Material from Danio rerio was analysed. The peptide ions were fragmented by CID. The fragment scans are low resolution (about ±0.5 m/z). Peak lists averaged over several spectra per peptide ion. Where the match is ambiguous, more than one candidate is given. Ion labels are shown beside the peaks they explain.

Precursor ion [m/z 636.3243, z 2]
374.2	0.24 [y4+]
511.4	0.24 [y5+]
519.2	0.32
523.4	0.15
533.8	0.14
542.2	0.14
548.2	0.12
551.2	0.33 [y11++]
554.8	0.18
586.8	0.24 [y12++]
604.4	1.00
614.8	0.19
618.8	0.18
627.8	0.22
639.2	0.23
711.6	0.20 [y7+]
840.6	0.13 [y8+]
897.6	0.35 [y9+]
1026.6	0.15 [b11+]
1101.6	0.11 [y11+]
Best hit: VAGM(ox)GESLHGAVK
Conf.: almost certain, 99%
Modified residues: oxidation on M4 | Calculated monoisotopic mass: 1270.6340 Da | Bonds covered: 8 of 12